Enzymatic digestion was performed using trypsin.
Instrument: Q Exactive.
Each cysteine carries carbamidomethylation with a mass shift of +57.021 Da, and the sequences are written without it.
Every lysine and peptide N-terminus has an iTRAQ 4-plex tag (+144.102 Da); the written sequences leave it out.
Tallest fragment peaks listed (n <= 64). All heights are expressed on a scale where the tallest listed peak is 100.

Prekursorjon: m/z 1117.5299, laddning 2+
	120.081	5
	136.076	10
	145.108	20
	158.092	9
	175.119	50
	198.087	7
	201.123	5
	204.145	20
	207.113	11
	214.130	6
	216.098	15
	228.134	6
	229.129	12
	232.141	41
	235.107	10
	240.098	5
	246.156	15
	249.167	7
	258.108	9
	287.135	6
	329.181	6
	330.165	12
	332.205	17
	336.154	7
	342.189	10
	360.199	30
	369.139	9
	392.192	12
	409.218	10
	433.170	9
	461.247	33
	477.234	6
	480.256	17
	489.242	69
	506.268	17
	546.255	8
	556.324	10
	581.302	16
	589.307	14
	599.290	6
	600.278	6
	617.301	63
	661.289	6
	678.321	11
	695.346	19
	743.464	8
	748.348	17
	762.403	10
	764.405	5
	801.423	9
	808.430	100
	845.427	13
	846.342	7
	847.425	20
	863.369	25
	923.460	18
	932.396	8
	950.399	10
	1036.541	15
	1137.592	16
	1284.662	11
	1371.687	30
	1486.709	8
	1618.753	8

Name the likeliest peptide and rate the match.
SQEQMDSFTLDINTAYAR [high]

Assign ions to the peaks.
120.081 = imm. F, 136.076 = imm. Y, 145.108 = whole tag, 158.092 = y1-NH3, 175.119 = y1, 198.087 = int. NT-H2O, 204.145 = a1, 207.113 = int. SF-CO, 216.098 = int. NT, 228.134 = int. IN, 229.129 = y2-NH3, 232.141 = b1, 235.107 = int. SF, 240.098 = int. QE-H2O, 246.156 = y2, 258.108 = int. QE, 287.135 = int. NTA, 329.181 = int. INT, 330.165 = int. TLD, 332.205 = a2, 336.154 = int. SFT, 342.189 = b2-H2O, 360.199 = b2, 392.192 = y3-NH3, 409.218 = y3, 461.247 = a3, 477.234 = int. FTLD, 480.256 = y4, 489.242 = b3, 581.302 = y5, 589.307 = a4, 599.290 = b4-H2O, 600.278 = b4-NH3, 617.301 = b4, 678.321 = y6-NH3, 695.346 = y6, 748.348 = b5, 808.430 = y7, 846.342 = b6-NH3, 863.369 = b6, 923.460 = y8, 932.396 = b7-H2O, 950.399 = b7, 1036.541 = y9, 1137.592 = y10, 1284.662 = y11, 1371.687 = y12, 1486.709 = y13

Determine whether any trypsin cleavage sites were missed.
Missed cleavages: none.

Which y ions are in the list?
y1, y2, y3, y4, y5, y6, y7, y8, y9, y10, y11, y12 and y13.

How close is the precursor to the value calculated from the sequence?
By calculation the m/z is 1117.5294, which means an error of +0.4 ppm.